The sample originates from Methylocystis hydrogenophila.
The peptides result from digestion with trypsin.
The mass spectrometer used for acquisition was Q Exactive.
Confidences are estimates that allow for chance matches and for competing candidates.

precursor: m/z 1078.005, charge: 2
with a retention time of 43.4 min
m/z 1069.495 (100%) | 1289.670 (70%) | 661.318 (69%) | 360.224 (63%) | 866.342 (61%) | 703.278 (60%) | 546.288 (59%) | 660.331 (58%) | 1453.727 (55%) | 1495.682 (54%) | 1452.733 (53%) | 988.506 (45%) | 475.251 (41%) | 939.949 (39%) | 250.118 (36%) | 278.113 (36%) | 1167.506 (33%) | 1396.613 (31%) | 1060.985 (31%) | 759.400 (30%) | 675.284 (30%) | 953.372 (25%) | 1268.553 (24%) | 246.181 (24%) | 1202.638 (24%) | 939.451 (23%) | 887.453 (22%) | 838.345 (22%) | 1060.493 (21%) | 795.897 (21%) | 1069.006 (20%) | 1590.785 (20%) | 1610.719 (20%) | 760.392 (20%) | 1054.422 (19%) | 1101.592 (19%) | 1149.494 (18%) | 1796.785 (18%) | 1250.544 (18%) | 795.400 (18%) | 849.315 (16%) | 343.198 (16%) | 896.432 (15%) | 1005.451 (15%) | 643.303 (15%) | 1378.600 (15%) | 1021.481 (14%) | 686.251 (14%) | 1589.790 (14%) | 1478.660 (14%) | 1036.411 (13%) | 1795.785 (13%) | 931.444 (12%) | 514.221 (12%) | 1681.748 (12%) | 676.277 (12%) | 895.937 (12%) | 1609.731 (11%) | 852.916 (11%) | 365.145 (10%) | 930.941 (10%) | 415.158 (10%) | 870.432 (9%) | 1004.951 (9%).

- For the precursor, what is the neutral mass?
  2153.995 Da, i.e. (m/z − 1.00728) × 2.

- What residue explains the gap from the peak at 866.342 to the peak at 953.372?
  Here the gap is 87.030, a match for serine (S) with its residue mass of 87.032.

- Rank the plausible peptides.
  NYSSNHYSTLTQVNADNVK, probability 99%

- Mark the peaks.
  246.18 y2 +VK; 360.22 y3 +N; 475.25 y4 +D; 546.29 y5 +A; 660.33 y6 +N; 759.40 y7 +V; 887.45 y8 +Q; 988.51 y9 +T; 1101.59 y10 +L; 1202.64 y11 +T; 1289.67 y12 +S; 1452.73 y13 +Y; 1589.79 y14 +H; 795.40 y14^2; 895.94 y16^2 +SN; 939.45 y17^2 +S; 278.11 b2 +NY; 365.15 b3 +S; 703.28 b6 +SNH; 866.34 b7 +Y; 953.37 b8 +S; 1054.42 b9 +T; 1167.51 b10 +L; 1268.55 b11 +T; 1396.61 b12 +Q; 1495.68 b13 +V; 1609.73 b14 +N; 1795.79 b16 +AD; 1004.95 b18^2 +NV; 343.20 y3-NH3; 643.30 y6-NH3; 870.43 y8-NH3; 930.94 y17-NH3^2; 686.25 b6-NH3; 849.32 b7-NH3; 1036.41 b9-H2O; 1149.49 b10-H2O; 1250.54 b11-H2O; 1378.60 b12-H2O; 1478.66 b13-NH3; 250.12 a2; 675.28 a6; 838.35 a7; 1069.01 precursor-H2O^2; 1069.50 precursor-NH3^2; 415.16 int(NADN); 795.90 y14^2 13C; 896.43 y16^2 13C; 931.44 y17-NH3^2 13C; 939.95 y17^2 13C; 1005.45 b18^2 13C; 1453.73 y13 13C; 1590.79 y14 13C; 1796.79 b16 13C